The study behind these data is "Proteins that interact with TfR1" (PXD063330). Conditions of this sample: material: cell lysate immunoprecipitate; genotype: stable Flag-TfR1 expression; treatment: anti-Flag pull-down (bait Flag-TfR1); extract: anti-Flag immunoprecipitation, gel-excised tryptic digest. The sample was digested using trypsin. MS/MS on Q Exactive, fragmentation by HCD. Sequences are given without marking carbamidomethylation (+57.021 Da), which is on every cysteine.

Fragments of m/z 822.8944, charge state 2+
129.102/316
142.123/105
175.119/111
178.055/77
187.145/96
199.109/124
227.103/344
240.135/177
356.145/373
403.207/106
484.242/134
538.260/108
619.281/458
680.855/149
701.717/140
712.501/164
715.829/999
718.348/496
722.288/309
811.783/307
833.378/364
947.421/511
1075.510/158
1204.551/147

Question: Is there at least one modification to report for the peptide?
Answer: No reportable modification.

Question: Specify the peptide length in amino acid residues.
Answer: Number of residues: 14.

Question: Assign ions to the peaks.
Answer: 175.12 (y1), 187.15 (a2), 199.11 (internal TP), 227.10 (internal PE), 356.15 (internal PEE), 403.21 (y3), 484.24 (internal PEEK), 538.26 (y9(2+)), 619.28 (y5), 715.83 (y12(2+)), 718.35 (y6), 833.38 (y7), 947.42 (y8), 1075.51 (y9), 1204.55 (y10)

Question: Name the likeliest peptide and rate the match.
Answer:
1. LTPEEKNDVSENNR (confidence 0.99)

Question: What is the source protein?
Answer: M-phase phosphoprotein 8 (MPHOSPH8, Q99549), residues 453 to 466.

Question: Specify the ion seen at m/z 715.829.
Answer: That peak, m/z 715.829, is y12(2+): the last 12 residues (PEEKNDVSENNR), charge 2+.